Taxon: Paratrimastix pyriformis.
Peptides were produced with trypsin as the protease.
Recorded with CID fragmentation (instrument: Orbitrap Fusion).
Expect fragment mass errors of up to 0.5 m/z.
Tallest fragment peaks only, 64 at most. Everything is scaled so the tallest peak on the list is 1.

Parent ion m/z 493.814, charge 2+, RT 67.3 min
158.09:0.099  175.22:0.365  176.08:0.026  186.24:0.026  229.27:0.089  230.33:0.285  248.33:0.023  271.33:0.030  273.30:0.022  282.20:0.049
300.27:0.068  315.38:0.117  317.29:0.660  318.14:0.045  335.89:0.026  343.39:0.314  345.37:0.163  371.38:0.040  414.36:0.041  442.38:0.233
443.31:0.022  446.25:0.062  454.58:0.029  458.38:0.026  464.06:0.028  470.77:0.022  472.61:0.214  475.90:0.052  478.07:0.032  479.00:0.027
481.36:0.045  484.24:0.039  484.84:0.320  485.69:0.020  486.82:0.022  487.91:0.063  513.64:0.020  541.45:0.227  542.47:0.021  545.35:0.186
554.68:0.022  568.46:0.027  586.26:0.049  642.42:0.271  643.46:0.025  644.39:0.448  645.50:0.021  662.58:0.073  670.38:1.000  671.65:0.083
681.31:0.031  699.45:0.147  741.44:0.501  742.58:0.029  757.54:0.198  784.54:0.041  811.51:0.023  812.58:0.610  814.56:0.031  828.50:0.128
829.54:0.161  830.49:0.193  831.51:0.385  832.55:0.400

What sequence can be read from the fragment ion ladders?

Precursor at m/z 493.814 and 2+, hence neutral mass 985.613 Da.

y ions read from the C-terminal end; the starting point is water plus a proton (19.018):
y1 175.22: +156.20 = R
y3 317.29: +142.07 = maybe A + A
y4 446.25: +128.96 = E
y5 545.35: +99.10 = V
y6 644.39: +99.04 = V
Beyond the last y ion, up to the whole peptide (MH+): 342.23 = L/I with the terminal +229.16

The b ladder begins at 1.007 (a proton) and is read from the N-terminus:
b1 343.39: +342.38 = L/I with the terminal +229.16
b2 442.38: +98.99 = V
b3 541.45: +99.07 = V
b4 670.38: +128.93 = E
b5 741.44: +71.06 = A
b6 812.58: +71.14 = A
(MH+ - H2O) less the final b ion: 156.03 = R

The peptide assignment is [+229.1629]-LVVEAAR, for which the calculated mass is 985.612 Da. The mass differences alone cannot distinguish L from I.

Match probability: 99%
Fragment ions: 158.09 [y1-NH3]; 175.22 [y1]; 229.27 [y2-NH3]; 300.27 [y3-NH3]; 315.38 [a1]; 317.29 [y3]; 343.39 [b1]; 414.36 [a2]; 442.38 [b2]; 443.31 [b2 isotope]; 446.25 [y4]; 484.84 [parent-H2O(2+)]; 541.45 [b3]; 542.47 [b3 isotope]; 545.35 [y5]; 644.39 [y6]; 645.50 [y6 isotope]; 670.38 [b4]; 741.44 [b5]; 742.58 [b5 isotope]; 784.54 [a6]; 812.58 [b6]